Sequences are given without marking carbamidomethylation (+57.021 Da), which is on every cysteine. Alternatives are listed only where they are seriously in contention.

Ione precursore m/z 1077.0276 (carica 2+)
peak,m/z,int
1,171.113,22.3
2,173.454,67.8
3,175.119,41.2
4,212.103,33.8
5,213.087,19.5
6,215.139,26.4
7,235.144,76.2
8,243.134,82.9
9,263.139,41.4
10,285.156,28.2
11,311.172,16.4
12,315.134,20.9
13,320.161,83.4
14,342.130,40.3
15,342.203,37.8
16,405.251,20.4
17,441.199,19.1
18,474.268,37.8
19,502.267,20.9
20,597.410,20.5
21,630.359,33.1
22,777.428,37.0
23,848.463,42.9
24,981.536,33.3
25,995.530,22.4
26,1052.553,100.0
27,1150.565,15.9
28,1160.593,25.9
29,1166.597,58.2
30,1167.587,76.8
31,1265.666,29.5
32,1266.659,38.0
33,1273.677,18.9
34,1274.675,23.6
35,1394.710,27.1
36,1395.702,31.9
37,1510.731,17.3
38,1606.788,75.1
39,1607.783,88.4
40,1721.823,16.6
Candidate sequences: {"YVGLNPDEVNGFAFGVGIER": "highly likely, 90%"}
Modifications: none | Theoretical neutral mass: 2152.0589 Da | Precursor error: -8.5 ppm | Share of listed intensity explained: 72% | Protein: Phenylalanine--tRNA ligase alpha subunit (pheS, Q8RHB4) | Residues: 293-312 | Protein's organism: Fusobacterium nucleatum | Order not shown by the fragments: Y1-V2, L4-N5, P6-D7, G15-V16, G17-E19
Marked peaks: 175.119 -> y1, 474.268 -> y4, 630.359 -> y6, 777.428 -> y7, 848.463 -> y8, 995.530 -> y9, 1052.553 -> y10, 1166.597 -> y11, 1265.666 -> y12, 1394.710 -> y13, 1606.788 -> y15, 263.139 -> b2, 320.161 -> b3, 235.144 -> a2, 171.113 -> internal GL, 212.103 -> internal NP, 213.087 -> internal PD, 215.139 -> internal IE-28, 243.134 -> internal IE, 285.156 -> internal GLN, 342.130 -> internal PDE, 441.199 -> internal PDEV, 1266.659 -> y12 iso1, 1395.702 -> y13 iso1, 1607.783 -> y15 iso1

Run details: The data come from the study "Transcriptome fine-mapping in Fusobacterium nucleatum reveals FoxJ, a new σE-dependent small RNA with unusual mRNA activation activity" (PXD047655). Species sampled: Fusobacterium nucleatum subsp. nucleatum ATCC 23726. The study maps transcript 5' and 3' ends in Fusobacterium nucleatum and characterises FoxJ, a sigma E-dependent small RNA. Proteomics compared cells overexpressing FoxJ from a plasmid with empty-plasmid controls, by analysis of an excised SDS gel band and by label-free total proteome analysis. Conditions of this sample: strain: ATCC 23726; material: cells; genome: NZ_CP028109.1. Digested with trypsin. Measured on Orbitrap Fusion (HCD).